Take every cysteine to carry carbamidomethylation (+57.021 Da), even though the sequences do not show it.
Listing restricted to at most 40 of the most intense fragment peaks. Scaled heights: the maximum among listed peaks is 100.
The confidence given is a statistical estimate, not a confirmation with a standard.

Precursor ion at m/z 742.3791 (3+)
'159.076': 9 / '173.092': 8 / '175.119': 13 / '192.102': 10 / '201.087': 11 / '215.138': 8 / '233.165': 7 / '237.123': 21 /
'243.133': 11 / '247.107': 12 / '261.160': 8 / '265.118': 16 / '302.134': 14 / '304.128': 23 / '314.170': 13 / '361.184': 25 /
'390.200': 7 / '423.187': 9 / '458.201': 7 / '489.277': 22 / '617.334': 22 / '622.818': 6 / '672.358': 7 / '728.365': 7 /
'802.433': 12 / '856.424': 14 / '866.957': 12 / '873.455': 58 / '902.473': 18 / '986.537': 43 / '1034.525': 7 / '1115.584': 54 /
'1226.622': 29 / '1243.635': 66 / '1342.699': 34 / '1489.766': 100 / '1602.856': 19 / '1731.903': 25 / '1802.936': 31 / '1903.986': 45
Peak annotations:
159.076 b2
173.092 internal-TA
175.119 y1
201.087 internal-AE
215.138 internal-EL-CO
233.165 internal-LF-CO
237.123 internal-TY-CO
243.133 internal-EL
247.107 internal-TY-H2O
261.160 internal-LF
265.118 internal-TY
302.134 internal-TAE
304.128 b3-H2O
314.170 internal-AEL
361.184 y3
390.200 internal-ELF
423.187 b4
489.277 y4
617.334 y5
728.365 y6-NH3
856.424 y7-NH3
873.455 y7
986.537 y8
1115.584 y9
1226.622 y10-NH3
1243.635 y10
1342.699 y11
1489.766 y12
1602.856 y13
1731.903 y14
1802.936 y15
1903.986 y16
Peptide: GTYTAELFVQEIQQQKGER [99%]
Chemical formula: C97H153N27O33; Error: +1.4 ppm; Explained intensity: 91%; Cleavages seen: 15 of 18; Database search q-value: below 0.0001; Taxon: Sordaria macrospora; Order not fixed by the main ion series: G1-T2, G17-E18

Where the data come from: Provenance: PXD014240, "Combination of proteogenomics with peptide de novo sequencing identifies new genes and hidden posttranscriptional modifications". Sample from Sordaria macrospora. Sample details: strain: R19027 (wild type); genotype: wild type; genome: PRJNA391581; material: mycelium; time: 7 days; medium: BMM liquid medium; method: trypsin digestion, pH 8. Protease used: trypsin.